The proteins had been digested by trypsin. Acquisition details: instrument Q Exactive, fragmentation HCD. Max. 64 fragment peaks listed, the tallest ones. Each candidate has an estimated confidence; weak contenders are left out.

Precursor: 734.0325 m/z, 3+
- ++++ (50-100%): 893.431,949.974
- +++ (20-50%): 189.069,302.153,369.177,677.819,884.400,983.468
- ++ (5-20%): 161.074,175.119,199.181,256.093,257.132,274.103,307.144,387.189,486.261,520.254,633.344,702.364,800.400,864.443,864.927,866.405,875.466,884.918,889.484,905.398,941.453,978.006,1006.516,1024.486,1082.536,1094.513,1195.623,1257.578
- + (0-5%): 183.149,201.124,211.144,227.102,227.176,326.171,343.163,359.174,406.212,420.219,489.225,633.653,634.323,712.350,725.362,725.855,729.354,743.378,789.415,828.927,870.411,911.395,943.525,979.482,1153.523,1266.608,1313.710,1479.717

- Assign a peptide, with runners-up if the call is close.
  GMIIGENNRPQDLEINVC(cam)K (99%)

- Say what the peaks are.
  a2 at 161.074 | b2 at 189.069 | internal-II-CO at 199.181 | internal-II at 227.176 | b3 at 302.153 | y2 at 307.144 | y3 at 406.212 | y4 at 520.254 | y5 at 633.344 | y16^3 at 633.653 | y12^2 at 743.378 | y13^2 at 800.400 | y14^2 at 864.927 | y7 at 875.466 | y15-NH3^2 at 884.918 | y15^2 at 893.431 | y16-NH3^2 at 941.453 | y16^2 at 949.974 | y17^2 at 1006.516 | b10 at 1082.536